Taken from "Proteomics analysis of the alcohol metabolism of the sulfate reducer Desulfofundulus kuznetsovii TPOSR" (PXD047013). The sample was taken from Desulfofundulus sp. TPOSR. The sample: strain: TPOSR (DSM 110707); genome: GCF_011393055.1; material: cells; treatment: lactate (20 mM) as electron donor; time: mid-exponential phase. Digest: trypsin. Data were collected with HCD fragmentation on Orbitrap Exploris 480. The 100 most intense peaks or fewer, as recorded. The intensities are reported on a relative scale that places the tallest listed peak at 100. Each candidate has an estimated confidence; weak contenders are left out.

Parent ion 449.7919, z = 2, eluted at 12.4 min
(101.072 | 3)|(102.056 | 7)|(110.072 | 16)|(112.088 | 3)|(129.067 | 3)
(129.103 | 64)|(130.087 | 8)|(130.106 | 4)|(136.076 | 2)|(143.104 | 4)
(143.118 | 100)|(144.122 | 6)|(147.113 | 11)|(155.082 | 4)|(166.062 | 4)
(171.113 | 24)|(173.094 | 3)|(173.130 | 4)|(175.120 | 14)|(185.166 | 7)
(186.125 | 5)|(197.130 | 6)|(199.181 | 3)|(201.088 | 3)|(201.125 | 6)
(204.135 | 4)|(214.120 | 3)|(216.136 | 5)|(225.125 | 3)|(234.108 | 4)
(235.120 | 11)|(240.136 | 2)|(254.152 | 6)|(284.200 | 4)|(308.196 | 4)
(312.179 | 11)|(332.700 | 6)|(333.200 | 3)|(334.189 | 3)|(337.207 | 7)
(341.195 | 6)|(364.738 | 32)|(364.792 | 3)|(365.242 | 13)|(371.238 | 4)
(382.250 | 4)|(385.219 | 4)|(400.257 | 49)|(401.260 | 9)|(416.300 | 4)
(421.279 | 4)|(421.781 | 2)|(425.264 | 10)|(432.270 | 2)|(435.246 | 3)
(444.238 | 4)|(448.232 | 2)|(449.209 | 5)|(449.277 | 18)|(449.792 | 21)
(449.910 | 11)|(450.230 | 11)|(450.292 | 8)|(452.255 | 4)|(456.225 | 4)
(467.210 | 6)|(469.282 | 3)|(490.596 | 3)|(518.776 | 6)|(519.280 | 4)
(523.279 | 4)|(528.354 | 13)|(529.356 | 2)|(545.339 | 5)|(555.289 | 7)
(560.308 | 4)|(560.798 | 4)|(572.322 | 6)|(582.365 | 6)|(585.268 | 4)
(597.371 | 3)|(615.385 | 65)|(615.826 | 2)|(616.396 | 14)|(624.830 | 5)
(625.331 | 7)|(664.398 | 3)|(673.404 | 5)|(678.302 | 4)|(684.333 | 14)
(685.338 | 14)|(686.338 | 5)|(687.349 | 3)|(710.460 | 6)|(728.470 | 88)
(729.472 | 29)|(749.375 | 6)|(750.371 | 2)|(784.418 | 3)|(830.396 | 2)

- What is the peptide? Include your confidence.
  - GILSKPGVK (prob. 0.98)

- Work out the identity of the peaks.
  - 129.103: y1-H2O
- 130.087: y1-NH3
- 130.106: y1-H2O+i
- 143.118: a2
- 144.122: a2+i
- 147.113: y1
- 155.082: int(PG)
- 171.113: b2
- 173.130: int(LS-CO)
- 201.125: int(LS)
- 216.136: int(SK)
- 254.152: int(PGV)
- 284.200: b3
- 308.196: y6^2
- 364.738: y7^2
- 365.242: y7^2+i
- 400.257: y4
- 401.260: y4+i
- 421.279: y8^2
- 421.781: y8^2+i
- 449.792: precursor^2
- 450.292: precursor^2+i
- 528.354: y5
- 529.356: y5+i
- 597.371: y6-H2O
- 615.385: y6
- 710.460: y7-H2O
- 728.470: y7
- 729.472: y7+i
Likely interfering peptide: TKPHVNVGTIGHVDHGK, 4+, precursor 449.75. Ions: y2 204.135, y3 341.195, y4 456.225, y5 555.289, y7 749.375